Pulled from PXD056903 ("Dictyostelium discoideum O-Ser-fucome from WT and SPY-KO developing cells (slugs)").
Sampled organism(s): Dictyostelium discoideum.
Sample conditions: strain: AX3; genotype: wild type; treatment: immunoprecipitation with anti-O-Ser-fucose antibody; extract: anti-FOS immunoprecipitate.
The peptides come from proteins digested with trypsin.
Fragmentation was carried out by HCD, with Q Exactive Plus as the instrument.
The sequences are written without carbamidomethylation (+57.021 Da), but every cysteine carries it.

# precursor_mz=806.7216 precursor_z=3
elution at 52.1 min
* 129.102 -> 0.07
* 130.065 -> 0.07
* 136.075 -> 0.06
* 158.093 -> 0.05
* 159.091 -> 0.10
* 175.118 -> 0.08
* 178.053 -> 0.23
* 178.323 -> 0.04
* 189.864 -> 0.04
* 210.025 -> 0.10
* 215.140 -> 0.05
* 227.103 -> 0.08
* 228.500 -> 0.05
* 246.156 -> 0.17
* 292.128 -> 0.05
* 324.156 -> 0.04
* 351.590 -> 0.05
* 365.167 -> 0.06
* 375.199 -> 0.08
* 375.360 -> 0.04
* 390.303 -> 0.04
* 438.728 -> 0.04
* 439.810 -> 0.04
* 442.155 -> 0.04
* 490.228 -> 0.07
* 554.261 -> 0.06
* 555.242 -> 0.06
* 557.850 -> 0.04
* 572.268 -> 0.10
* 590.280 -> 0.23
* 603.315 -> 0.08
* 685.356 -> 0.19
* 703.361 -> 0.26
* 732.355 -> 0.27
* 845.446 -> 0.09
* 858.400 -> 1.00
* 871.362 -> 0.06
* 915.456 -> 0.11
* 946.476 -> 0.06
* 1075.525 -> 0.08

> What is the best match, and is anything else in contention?
STSSNIIPPEWMETIEIDEAR (very strong)

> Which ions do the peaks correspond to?
158.09 [y1-NH3]; 159.09 [Imm-W]; 175.12 [y1]; 215.14 [TI internal]; 227.10 [PE internal]; 246.16 [y2]; 324.16 [PPE internal]; 375.20 [y3]; 490.23 [y4]; 572.27 [b6-H2O]; 590.28 [b6]; 603.32 [y5]; 685.36 [b7-H2O]; 703.36 [b7]; 732.36 [y6]; 845.45 [y7]; 858.40 [y14++]; 946.48 [y8]; 1075.53 [y9]

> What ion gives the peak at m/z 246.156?
The m/z 246.156 peak is y2, meaning the last 2 residues (AR), charge 1+.